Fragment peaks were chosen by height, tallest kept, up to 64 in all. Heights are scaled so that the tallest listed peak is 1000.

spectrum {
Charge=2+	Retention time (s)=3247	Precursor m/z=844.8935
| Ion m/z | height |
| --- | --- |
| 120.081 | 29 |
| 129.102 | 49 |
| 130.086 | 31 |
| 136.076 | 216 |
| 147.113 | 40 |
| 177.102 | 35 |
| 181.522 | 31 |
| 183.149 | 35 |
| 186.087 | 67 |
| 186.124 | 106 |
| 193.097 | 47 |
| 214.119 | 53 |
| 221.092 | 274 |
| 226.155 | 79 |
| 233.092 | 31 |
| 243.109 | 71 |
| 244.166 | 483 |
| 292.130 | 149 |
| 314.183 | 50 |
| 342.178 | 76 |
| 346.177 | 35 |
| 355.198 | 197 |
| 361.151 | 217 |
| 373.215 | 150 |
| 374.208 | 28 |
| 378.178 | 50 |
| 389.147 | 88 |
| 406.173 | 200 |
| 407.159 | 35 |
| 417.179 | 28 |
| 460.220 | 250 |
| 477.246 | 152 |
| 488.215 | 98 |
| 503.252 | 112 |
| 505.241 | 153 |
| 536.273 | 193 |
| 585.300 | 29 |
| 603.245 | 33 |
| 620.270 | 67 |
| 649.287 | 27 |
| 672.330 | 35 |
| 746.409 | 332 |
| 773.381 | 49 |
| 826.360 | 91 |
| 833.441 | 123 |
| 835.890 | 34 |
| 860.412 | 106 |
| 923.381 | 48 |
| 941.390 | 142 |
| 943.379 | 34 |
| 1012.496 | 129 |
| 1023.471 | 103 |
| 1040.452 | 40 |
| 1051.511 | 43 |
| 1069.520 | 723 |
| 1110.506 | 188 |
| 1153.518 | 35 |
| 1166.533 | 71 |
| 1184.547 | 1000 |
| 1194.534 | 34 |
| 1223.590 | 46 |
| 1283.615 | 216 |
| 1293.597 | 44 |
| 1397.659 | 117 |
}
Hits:
1) GFSSSLSYSTSPDPTR: 99%
Molecular formula: C72H109N19O28
Precursor mass error: +2.1 ppm
Intensity explained: 20%
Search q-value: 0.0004
From protein: DUF7734 domain-containing protein (KIW84_061282, A0A9D5A471)
Location: 126-141
Neutral mass: 1687.772 Da
Order not fixed by the main ion series: G1-S3, P12-D13, P14-R16
Peak identities: 120.081 -> Imm-F; 136.076 -> Imm-Y; 177.102 -> a(2); 292.130 -> b(3); 361.151 -> b(4)-H2O; 373.215 -> y(3); 585.300 -> y(5); 672.330 -> y(6); 773.381 -> y(7); 835.890 -> p-H2O 2+; 860.412 -> y(8); 1023.471 -> y(9); 1110.506 -> y(10); 1223.590 -> y(11); 1293.597 -> y(12)-NH3; 1397.659 -> y(13)

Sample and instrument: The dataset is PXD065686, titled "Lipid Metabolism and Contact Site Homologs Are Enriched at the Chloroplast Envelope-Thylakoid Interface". Taxon: Lathyrus oleraceus. Sample conditions: material: chloroplast membrane fraction; extract: sucrose gradient membrane fraction, in-gel tryptic digest. Enzyme used for proteolysis: trypsin. The measurements were made on Orbitrap Eclipse.